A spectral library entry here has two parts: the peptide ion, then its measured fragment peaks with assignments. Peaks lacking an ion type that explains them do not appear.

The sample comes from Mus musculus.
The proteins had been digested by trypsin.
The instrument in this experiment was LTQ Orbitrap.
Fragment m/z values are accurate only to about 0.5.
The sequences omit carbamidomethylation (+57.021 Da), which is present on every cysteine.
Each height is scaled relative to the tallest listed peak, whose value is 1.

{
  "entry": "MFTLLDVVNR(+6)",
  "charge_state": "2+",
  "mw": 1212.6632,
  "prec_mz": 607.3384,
  "mz": [181.21,251.29,278.19,295.30,380.11,394.51,459.42,475.19,493.18,588.31,598.55,721.49,820.30,834.67,901.48,918.66,919.53,920.37,935.72,1015.64],
  "i": [0.029,0.049,0.043,0.053,0.088,0.115,0.158,0.083,0.211,0.181,1.000,0.272,0.088,0.065,0.055,0.023,0.085,0.033,0.241,0.033],
  "ann": ["y1","a2","y2-NH3","y2","b3","y3","y8-H2O++","b4-H2O","b4 or y4","b5-H2O","precursor-H2O++","y6 or b6","b7","y7","b8-H2O","y8-NH3","b8","b8 isotope","y8","b9-H2O"]
}
Est. probability: 0.99

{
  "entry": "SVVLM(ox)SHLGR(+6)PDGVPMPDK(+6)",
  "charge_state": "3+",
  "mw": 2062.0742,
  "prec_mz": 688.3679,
  "mz": [286.25,365.23,551.79,590.90,593.39,626.30,647.24,657.86,716.03,735.81,749.38,759.34,770.35,832.79,883.30,884.35,889.42,939.04,956.17,961.40],
  "i": [0.043,0.080,0.169,0.390,0.262,1.000,0.108,0.239,0.061,0.097,0.154,0.245,0.042,0.270,0.160,0.047,0.368,0.341,0.185,0.085],
  "ann": ["b3","y3","b10++","y11++","y5","y17+++","y12++","b12++","y13++","b14++","y7","y14++","b7","y15++","b8","b8 isotope","y16++","y17++","b18++","y9"]
}
Est. probability: 0.99